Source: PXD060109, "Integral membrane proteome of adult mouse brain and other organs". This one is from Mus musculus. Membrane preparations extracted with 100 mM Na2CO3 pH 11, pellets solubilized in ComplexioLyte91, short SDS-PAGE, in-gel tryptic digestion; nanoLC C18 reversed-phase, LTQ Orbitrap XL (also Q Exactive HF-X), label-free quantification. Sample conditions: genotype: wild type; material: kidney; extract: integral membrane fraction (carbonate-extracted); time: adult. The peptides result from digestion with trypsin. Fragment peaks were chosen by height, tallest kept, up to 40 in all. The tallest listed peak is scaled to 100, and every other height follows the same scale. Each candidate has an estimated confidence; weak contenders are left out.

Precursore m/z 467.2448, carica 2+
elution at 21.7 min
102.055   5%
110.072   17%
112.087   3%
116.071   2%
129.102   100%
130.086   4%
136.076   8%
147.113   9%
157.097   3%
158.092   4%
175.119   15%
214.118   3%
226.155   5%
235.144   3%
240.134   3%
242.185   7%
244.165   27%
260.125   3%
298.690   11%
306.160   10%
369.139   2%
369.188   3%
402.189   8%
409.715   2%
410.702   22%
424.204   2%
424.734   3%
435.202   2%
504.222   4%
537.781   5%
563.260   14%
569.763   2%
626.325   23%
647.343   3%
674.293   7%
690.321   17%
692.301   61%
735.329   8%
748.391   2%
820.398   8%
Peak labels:
ion	m/z
y1 +R	175.12
y2 +M	306.16
y3 +E	435.20
y4 +Q	563.26
y5 +E	692.30
y6 +K	820.40
y6^2+	410.70
b2 +LK	242.19
y1-17	158.09
y5-18	674.29
y6-17^2+	402.19
imm(E)	102.06
imm(R-17)	112.09
Best hit: LKEQEMR (99%)
Modifications: none; Monoisotopic mass: 932.4750 Da; Precursor error: +0.1 ppm; Bonds covered: 6 of 6; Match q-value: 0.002; Protein's organism: Mus musculus